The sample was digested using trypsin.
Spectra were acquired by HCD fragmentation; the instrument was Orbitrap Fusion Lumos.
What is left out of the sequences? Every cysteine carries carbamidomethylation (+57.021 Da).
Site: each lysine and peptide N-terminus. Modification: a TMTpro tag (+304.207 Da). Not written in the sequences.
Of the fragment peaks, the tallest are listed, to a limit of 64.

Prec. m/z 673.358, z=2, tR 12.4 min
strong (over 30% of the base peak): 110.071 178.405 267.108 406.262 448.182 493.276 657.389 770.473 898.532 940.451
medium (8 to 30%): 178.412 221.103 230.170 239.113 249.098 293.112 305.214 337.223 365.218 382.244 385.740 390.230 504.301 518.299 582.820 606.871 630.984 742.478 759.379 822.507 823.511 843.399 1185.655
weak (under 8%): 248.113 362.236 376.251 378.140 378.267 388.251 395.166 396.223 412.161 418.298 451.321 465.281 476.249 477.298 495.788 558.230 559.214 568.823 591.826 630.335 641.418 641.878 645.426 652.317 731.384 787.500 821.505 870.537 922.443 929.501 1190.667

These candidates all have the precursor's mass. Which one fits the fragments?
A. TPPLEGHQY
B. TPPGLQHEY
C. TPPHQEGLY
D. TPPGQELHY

Answer B: TPPGLQHEY.

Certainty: 99%
Fragment matches: imm(H) = 110.07 | b6 = 898.53 | b1 = 406.26 | y8 = 940.45 | b5 = 770.47 | b4 = 657.39 | int(PPGLQ) = 493.28 | y3 = 448.18 | int(HE) = 267.11 | b7++ = 518.30 | int(HE-H2O) = 249.10 | b8++ = 582.82 | y2-H2O = 293.11 | tag ion = 305.21 | int(PPGL) = 365.22 | a5 = 742.48 | y7 = 843.40 | int(HE-CO) = 239.11 | a6 = 870.54 | y4-NH3 = 559.21 | y8-H2O = 922.44 | int(QHE) = 395.17 | y4-H2O = 558.23 | int(PGLQ) = 396.22 | a1 = 378.27 | int(PPGLQH) = 630.34